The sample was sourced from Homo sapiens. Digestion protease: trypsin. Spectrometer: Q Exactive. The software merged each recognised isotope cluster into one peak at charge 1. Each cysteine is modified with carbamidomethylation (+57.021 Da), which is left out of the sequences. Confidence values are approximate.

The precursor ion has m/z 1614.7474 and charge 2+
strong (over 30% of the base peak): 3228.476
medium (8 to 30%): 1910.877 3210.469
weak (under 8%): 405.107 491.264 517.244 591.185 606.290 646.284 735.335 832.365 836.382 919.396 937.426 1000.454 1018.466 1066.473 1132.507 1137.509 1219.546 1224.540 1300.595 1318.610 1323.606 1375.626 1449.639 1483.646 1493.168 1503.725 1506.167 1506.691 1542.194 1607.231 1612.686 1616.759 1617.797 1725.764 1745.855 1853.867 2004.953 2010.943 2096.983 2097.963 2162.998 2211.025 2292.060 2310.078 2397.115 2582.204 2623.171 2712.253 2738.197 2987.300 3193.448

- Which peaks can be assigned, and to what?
  y4 (491.26), y5 +D (606.29), y6 +E (735.34), y7 +T (836.38), y8 +T (937.43), y9 +E (1066.47), y10 +A (1137.51), y11 +S (1224.54), y12 +V (1323.61), y13 +C (1483.65), y14 +E (1612.69), y15 +I (1725.76), y16 +K (1853.87), y17 +G (1910.88), y19 +SV (2096.98), y20 +N (2211.03), y21 +V (2310.08), y22 +S (2397.12), y24 +EW (2712.25), y26 +CD (2987.30), b4 (517.24), b5 +E (646.28), b6 +W (832.37), b7 +S (919.40), b8 +V (1018.47), b9 +N (1132.51), b10 +S (1219.55), b11 +V (1318.61), b12 +G (1375.63), b13 +K (1503.73), b15 +IE (1745.86), b17 +CV (2004.95), b19 +SA (2163.00), b20 +E (2292.06), b23 +TTE (2623.17), b24 +D (2738.20), b25++ +C (1449.64), b26++ +I (1506.17), b8-H2O (1000.45), b11-H2O (1300.60), precursor (3228.48), internal-CDE (405.11), internal-CDEW (591.19)

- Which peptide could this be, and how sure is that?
  LKCDEWSVNSVGKIECVSAETTEDCIAK
Chance of being right: 0.99

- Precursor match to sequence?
  Theory gives m/z 1614.7465; the error is then +0.6 ppm.

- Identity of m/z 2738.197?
  m/z 2738.197 corresponds to b24, i.e. the first 24 residues (LKCDEWSVNSVGKIECVSAETTED), charge 1+.

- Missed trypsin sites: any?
  2 missed, following K2 and K13.

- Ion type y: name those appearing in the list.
  y4, y5, y6, y7, y8, y9, y10, y11, y12, y13, y14, y15, y16, y17, y19, y20, y21, y22, y24 and y26.